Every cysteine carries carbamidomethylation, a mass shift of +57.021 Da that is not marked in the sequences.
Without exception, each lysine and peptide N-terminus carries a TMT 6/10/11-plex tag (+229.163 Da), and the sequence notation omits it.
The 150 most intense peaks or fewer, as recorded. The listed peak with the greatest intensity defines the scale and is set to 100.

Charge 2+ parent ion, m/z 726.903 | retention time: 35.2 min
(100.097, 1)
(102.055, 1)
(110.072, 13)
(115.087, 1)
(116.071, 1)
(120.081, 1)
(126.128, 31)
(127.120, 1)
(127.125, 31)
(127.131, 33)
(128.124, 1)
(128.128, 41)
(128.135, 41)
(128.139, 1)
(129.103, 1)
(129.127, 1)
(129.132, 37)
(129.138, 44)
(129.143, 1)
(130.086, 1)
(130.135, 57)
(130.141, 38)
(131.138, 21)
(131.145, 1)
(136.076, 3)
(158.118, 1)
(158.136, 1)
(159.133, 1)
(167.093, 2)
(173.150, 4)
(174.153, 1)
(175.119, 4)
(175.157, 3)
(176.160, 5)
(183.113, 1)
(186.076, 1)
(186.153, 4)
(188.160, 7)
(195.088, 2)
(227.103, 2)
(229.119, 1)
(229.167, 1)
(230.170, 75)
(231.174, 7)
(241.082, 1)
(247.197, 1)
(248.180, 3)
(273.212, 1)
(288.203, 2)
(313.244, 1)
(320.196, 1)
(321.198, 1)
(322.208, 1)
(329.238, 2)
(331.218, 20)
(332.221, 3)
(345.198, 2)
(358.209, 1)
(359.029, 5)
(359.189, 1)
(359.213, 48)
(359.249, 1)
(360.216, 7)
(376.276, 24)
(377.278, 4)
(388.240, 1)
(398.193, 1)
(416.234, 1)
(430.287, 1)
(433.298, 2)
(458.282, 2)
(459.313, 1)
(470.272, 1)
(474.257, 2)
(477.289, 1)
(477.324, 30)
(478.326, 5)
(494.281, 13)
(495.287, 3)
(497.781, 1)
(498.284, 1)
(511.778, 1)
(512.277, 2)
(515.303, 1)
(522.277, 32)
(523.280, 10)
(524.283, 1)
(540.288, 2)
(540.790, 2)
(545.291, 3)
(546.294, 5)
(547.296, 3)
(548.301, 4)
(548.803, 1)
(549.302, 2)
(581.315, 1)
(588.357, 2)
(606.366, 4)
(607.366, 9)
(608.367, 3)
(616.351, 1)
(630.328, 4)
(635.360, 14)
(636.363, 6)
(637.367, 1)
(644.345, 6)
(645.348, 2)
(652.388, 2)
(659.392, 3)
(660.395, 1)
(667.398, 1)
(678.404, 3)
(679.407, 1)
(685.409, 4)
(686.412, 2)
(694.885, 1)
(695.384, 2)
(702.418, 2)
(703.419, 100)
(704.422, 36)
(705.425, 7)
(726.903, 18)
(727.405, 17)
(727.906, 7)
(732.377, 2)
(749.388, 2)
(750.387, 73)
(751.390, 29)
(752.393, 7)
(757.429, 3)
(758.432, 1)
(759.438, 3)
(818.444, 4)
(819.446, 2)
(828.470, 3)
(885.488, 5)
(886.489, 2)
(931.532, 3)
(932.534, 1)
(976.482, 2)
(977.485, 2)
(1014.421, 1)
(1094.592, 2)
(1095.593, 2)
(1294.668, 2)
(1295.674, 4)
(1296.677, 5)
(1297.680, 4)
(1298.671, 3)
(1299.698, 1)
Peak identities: 102.055: imm E | 126.128: reporter | 127.120: reporter | 127.125: reporter | 127.131: reporter | 128.124: reporter | 128.128: reporter | 128.135: reporter | 128.139: reporter | 129.127: reporter | 129.132: reporter | 129.138: reporter | 129.143: reporter | 130.135: reporter | 130.141: reporter | 131.138: reporter | 131.145: reporter | 136.076: imm Y | 227.103: internal PE | 229.119: internal ID | 230.170: cleaved tag | 231.174: cleaved tag iso1 | 331.218: a1 | 332.221: a1 iso1 | 359.213: b1 | 359.249: y1-NH3 | 360.216: b1 iso1 | 376.276: y1 | 377.278: y1 iso1 | 459.313: y2-H2O | 477.324: y2 | 478.326: y2 iso1 | 494.281: a2 | 495.287: a2 iso1 | 522.277: b2 | 523.280: b2 iso1 | 524.283: b2 iso2 | 588.357: y3-H2O | 606.366: y3 | 607.366: a3 | 608.367: a3 iso1 | 635.360: b3 | 636.363: b3 iso1 | 637.367: b3 iso2 | 685.409: y4-H2O | 686.412: y4-H2O iso1 | 703.419: y4 | 704.422: y4 iso1 | 705.425: y4 iso2 | 726.903: parent++ | 727.405: parent++ iso1 | 727.906: parent++ iso2 | 732.377: b4-H2O | 750.387: b4 | 751.390: b4 iso1 | 752.393: b4 iso2 | 818.444: y5 | 819.446: y5 iso1 | 931.532: y6 | 932.534: y6 iso1 | 976.482: b6 | 977.485: b6 iso1 | 1094.592: y7 | 1095.593: y7 iso1
Match: EYIDPETK (0.99)
Modified residues: only the fixed ones
Formula: C60[13C]8H107N11[15N]2O21
Theoretical neutral mass: 1451.7914 Da
Intensity explained: 85%
Observed mass: 1451.791 Da
Order not shown by the fragments: none

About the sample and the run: This sample is of Mus musculus origin. Experimental condition: strain: C57BL/6 background; material: tibialis anterior muscle; health: mixed: healthy and Duchenne muscular dystrophy models; time: 80 weeks of age; multiplexed genotypes: wild type, mdx, mdx52 (3 mice each); fraction: IEF fraction 24. Digestion: trypsin. The fragmentation method was HCD, and the measurements were made on Q Exactive.